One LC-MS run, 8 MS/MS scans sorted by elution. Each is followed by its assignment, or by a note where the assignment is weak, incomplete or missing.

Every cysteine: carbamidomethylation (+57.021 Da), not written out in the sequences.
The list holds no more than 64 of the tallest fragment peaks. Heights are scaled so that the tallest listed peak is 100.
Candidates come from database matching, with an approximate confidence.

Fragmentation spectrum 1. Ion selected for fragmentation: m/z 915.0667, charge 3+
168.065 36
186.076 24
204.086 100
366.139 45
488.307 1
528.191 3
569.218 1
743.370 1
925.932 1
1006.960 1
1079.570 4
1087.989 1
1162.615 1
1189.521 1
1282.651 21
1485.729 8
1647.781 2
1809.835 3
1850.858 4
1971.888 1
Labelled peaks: -
Candidate sequences: unknown

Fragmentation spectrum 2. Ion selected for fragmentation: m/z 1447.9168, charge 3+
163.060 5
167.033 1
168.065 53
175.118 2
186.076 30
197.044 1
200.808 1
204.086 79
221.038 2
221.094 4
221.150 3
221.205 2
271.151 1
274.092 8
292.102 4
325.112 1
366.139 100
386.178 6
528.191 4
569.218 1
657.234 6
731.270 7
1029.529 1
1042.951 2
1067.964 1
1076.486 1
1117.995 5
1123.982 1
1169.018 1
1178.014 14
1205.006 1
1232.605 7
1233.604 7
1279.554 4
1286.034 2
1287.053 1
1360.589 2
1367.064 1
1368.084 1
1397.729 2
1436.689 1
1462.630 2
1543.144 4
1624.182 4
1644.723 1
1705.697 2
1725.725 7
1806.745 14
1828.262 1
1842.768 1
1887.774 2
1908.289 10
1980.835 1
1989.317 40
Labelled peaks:
mz,ion
168.065,HexNAc-2H2O oxonium
175.118,y1
186.076,HexNAc-H2O oxonium
204.086,HexNAc oxonium
271.151,b2
274.092,NeuAc-H2O oxonium
292.102,NeuAc oxonium
366.139,HexHexNAc oxonium
386.178,b3
528.191,Hex2HexNAc oxonium
657.234,HexHexNAcNeuAc oxonium
1076.486,Y0++
1178.014,Y1++
1279.554,Y2++
1360.589,Y3++
1705.697,b15
Candidate sequences:
1) RNDAGSYECEIQNPASANR with an N-glycan of about 2190 Da, composition not settled (good, 90%)

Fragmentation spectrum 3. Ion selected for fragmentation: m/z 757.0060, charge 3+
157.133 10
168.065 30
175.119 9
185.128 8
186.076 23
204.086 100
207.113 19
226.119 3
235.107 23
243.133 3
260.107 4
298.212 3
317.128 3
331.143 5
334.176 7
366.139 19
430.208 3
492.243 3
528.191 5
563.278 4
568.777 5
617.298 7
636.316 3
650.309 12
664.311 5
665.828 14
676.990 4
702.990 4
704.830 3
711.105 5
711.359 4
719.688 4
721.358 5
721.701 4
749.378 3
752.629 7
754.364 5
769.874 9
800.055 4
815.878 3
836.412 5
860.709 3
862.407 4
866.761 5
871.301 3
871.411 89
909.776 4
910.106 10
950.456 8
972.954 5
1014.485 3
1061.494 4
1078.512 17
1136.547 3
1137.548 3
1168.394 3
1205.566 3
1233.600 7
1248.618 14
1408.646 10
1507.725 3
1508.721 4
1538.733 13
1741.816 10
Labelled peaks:
mz,ion
168.065,HexNAc-2H2O oxonium
175.119,y1
186.076,HexNAc-H2O oxonium
204.086,HexNAc oxonium
207.113,a2
235.107,b2
260.107,int. VC
317.128,int. VCG
331.143,int. CGI
334.176,b3
366.139,HexHexNAc oxonium
430.208,y4-NH3
528.191,Hex2HexNAc oxonium
636.316,a6
664.311,b6
702.990,Y3+++
769.874,Y0++
871.411,Y1++
972.954,Y2++
1205.566,y11
1538.733,Y0
1741.816,Y1
Candidate sequences:
1) AYVCGIQNSVSAN(HexNAc2Hex2)R (good, 90%)
Formula: C91H149N23O42S | Calculated monoisotopic mass: 2267.9951 Da | Stretches of unproven order: A1-Y2, C4-I6, Q7-N13

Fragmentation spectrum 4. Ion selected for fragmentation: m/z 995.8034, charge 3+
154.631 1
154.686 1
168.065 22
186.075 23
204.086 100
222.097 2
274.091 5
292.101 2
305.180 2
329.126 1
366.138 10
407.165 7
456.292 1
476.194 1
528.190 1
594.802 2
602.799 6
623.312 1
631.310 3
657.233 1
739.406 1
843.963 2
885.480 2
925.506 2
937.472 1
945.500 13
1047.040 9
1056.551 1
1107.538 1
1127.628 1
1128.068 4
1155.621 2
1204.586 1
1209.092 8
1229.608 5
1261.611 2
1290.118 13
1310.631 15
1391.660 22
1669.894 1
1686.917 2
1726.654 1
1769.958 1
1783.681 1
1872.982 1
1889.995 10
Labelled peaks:
mz,ion
168.065,HexNAc-2H2O oxonium
186.075,HexNAc-H2O oxonium
204.086,HexNAc oxonium
305.180,y3
366.138,HexHexNAc oxonium
456.292,b4
528.190,Hex2HexNAc oxonium
739.406,b7
843.963,Y0++
925.506,b9
945.500,Y1++
1047.040,Y2++
1056.551,b10
1127.628,a11
1128.068,Y3++
1155.621,b11
1209.092,Y4++
1290.118,Y5++
1686.917,Y0
1889.995,Y1
Candidate sequences:
1) VTVRPGESVMVNISAK, glycosylated (about 1298 Da of glycan, composition uncertain) (good, 90%)

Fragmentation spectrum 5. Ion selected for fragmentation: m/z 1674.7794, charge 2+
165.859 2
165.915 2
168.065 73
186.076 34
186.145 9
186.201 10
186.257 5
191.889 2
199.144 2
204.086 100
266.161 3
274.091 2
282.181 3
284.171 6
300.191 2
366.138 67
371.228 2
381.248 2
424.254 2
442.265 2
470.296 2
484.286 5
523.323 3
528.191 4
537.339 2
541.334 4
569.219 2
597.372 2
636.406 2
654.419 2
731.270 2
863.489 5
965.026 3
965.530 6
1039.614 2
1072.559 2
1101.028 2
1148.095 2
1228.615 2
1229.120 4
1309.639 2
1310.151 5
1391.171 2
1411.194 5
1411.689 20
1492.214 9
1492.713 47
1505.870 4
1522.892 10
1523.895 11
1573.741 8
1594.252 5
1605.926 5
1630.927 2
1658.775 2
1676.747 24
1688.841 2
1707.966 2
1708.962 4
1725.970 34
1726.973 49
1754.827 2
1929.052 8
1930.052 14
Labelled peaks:
mz,ion
168.065,HexNAc-2H2O oxonium
186.076,HexNAc-H2O oxonium
199.144,b2
204.086,HexNAc oxonium
266.161,y2-H2O
282.181,b3-H2O
284.171,y2
300.191,b3
366.138,HexHexNAc oxonium
371.228,int. VTVA
381.248,b4-H2O
470.296,b5
484.286,y4
523.323,b6-H2O
528.191,Hex2HexNAc oxonium
541.334,b6
597.372,y5
636.406,b7-H2O
654.419,b7
863.489,Y1++
965.026,Y2++
965.530,Y2++ M+1
1039.614,b11
1522.892,Y0
1523.895,Y0 M+1
1725.970,Y1
1726.973,Y1 M+1
1929.052,Y2
1930.052,Y2 M+1
Candidate sequences:
1) VVTVAALGTN(HexNAc5Hex5)ISIHK (good, 90%)
Formula: C138H234N24O70 | Calculated monoisotopic mass: 3347.5489 Da | Stretches of unproven order: V4-A5, G8-N10, S12-I13, H14-K15

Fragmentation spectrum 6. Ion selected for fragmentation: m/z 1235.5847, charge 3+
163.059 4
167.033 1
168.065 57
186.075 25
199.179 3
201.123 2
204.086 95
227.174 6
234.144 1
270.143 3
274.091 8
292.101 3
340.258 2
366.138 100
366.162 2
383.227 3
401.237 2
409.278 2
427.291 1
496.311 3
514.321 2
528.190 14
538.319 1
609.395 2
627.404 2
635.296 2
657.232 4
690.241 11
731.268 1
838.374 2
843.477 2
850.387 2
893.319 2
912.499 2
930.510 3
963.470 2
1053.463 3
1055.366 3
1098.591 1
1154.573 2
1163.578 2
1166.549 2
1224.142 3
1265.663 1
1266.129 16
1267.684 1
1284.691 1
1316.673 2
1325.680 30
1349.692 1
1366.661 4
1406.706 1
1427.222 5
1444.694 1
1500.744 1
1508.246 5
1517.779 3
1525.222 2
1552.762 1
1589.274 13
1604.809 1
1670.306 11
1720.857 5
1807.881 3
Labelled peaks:
mz,ion
168.065,HexNAc-2H2O oxonium
186.075,HexNAc-H2O oxonium
199.179,a2
201.123,int. IS
204.086,HexNAc oxonium
227.174,b2
234.144,y2
340.258,b3
366.138,HexHexNAc oxonium
401.237,int. LISS
409.278,b4-H2O
427.291,b4
496.311,b5-H2O
514.321,b5
528.190,Hex2HexNAc oxonium
609.395,b6-H2O
627.404,b6
635.296,y6
843.477,b8
850.387,y8
912.499,b9-H2O
930.510,b9
963.470,y9
1098.591,b11
1163.578,y11
1224.142,Y0++
1284.691,b13
1325.680,Y1++
1349.692,y13
1427.222,Y2++
1500.744,y15-NH3
1508.246,Y3++
1517.779,y15
1589.274,Y4++
1604.809,y16
1670.306,Y5++
Candidate sequences:
1) LLISSLSESPASVSILSQADNTSK, glycosylated (about 1257 Da of glycan, composition uncertain) (good, 90%)

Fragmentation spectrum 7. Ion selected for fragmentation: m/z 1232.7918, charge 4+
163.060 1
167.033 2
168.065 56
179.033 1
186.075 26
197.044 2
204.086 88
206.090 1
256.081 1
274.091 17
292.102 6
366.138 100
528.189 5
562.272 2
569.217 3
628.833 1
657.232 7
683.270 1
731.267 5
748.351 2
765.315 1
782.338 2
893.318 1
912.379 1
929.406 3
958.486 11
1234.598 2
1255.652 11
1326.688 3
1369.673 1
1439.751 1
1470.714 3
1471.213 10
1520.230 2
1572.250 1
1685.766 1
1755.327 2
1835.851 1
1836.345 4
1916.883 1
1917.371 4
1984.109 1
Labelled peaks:
mz,ion
168.065,HexNAc-2H2O oxonium
186.075,HexNAc-H2O oxonium
204.086,HexNAc oxonium
366.138,HexHexNAc oxonium
528.189,Hex2HexNAc oxonium
562.272,y5
683.270,b6
748.351,y6
765.315,b7-NH3
782.338,b7
912.379,b8-NH3
929.406,b8
958.486,y8
1255.652,y11
1326.688,y12
1470.714,Y1++
1471.213,Y1++ M+1
1572.250,Y2++
Candidate sequences:
1) NPNNDQVFPNGTLAPSIPIWGGSWR plus an N-glycan near 2191 Da; its composition is open (good, 90%)

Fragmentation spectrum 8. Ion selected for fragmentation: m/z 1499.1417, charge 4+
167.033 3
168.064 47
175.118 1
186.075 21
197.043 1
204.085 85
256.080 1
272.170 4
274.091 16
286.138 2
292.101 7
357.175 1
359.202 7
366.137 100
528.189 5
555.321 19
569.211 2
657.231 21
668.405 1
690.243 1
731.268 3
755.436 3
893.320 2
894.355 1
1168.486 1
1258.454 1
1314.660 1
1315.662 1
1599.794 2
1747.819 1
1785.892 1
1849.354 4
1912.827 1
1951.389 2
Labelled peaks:
mz,ion
168.064,HexNAc-2H2O oxonium
175.118,y1
186.075,HexNAc-H2O oxonium
204.085,HexNAc oxonium
272.170,y2
286.138,b3
357.175,b4
359.202,y3
366.137,HexHexNAc oxonium
528.189,Hex2HexNAc oxonium
555.321,y5
668.405,y6
755.436,y7
894.355,b8
1747.819,Y0++
1849.354,Y1++
1912.827,b17
Candidate sequences:
1) DAVAFTCEPETQDATYLWWVNNQSLPVSPR plus an N-glycan near 2499 Da; its composition is open (good, 90%)

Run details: The proteins were cleaved with trypsin. Precursors were fragmented using HCD.